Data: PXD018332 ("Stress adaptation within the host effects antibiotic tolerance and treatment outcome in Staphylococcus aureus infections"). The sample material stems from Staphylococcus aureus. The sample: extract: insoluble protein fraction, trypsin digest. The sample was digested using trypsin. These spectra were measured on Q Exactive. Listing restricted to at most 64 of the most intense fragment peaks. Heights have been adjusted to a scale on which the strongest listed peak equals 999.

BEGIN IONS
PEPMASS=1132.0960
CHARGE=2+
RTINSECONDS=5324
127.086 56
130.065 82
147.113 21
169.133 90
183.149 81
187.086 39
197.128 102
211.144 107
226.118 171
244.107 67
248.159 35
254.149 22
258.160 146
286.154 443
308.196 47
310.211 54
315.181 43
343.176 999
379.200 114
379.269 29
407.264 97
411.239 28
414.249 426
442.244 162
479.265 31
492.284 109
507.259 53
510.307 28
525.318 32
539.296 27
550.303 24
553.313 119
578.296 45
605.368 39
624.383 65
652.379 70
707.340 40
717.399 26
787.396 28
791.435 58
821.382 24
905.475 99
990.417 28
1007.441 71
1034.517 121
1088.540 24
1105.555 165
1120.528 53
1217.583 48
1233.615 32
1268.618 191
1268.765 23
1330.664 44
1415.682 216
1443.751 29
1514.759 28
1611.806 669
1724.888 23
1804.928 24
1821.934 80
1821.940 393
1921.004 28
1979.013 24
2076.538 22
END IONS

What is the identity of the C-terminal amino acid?
Lysine [K].

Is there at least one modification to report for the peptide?
No, none.

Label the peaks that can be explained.
343.176 b3, 1611.806 y14, 286.154 b2, 414.249 a4, 1821.940 y16, 1415.682 y12, 1268.618 y11, 1105.555 y10, 442.244 b4, 258.160 a2, 1034.517 y9, 379.200 y3, 492.284 y4, 211.144 internal PL, 197.128 internal VP, 905.475 y8, 407.264 internal VPLP, 169.133 internal VP-CO, 183.149 internal PL-CO, 652.379 b6, 244.107 internal WG, 624.383 a6, 791.435 y7, 310.211 internal VPL, 507.259 internal PVFY, 308.196 internal PLP, 578.296 internal PVFYA, 315.181 a3, 707.340 internal PVFYAE, 605.368 y5, 248.159 y2, 1514.759 y13, 1921.004 y17, 539.296 b5, 717.399 internal PLPVFY, 1804.928 y16-NH3, 1724.888 y15, 254.149 internal GVP, 147.113 y1

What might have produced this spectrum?
1. VWGVPLPVFYAENGEIIMTK: 0.99